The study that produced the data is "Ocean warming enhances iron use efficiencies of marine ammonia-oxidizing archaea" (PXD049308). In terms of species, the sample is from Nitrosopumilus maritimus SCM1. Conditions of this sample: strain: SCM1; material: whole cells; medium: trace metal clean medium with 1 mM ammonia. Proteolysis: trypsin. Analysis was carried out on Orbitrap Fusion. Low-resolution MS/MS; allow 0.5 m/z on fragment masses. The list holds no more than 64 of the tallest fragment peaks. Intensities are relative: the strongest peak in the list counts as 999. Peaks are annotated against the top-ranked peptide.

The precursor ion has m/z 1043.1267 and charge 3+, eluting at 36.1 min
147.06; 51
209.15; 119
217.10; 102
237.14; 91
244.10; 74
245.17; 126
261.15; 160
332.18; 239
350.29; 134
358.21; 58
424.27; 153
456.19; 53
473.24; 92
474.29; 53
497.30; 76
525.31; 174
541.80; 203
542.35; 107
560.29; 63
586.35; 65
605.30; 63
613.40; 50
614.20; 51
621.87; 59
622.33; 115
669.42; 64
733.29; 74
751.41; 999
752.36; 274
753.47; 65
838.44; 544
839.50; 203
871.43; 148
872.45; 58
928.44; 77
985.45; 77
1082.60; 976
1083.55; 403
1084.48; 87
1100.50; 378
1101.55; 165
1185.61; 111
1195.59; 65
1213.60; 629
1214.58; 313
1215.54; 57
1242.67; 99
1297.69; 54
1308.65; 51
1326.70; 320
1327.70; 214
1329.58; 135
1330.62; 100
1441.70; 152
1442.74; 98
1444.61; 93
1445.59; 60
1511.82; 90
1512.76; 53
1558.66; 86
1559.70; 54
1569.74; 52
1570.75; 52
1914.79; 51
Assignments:
147.06 y1
261.15 y2
424.27 y3
525.31 y4
751.41 y6
838.44 y7
985.45 y8
1082.60 y9
1242.67 y10
621.87 y10++
1329.58 y11
1444.61 y12
1558.66 y13
1914.79 y16
237.14 b2
350.29 b3
497.30 b4
669.42 b6
871.43 b8
928.44 b9
1213.60 b12
1326.70 b13
1441.70 b14
1569.74 b15
244.10 y2-NH3
733.29 y6-H2O
332.18 b3-H2O
1195.59 b12-H2O
1308.65 b13-H2O
209.15 a2
1185.61 a12
541.80 y9++ or b11-H2O++
1100.50 b11 or y19++
752.36 y6 iso1
839.50 y7 iso1
872.45 b8 iso1
1083.55 y9 iso1
1214.58 b12 iso1
1327.70 b13 iso1
1330.62 y11 iso1
1442.74 b14 iso1
1445.59 y12 iso1
1559.70 y13 iso1
1570.75 b15 iso1
Peptide: HVIFGDSDGDGILDQNDSC[Carbamidomethyl]PFSPETYNK
Reliability: 99%
Modified residues: carbamidomethylation on C19
Chemical formula: C134H195N35O50S
Theoretical neutral mass: 3126.3513 Da
Observed mass: 3126.358 Da
Order not shown by the fragments: H1-V2, G5-D6, S7-D8, D10-I12, P23-E24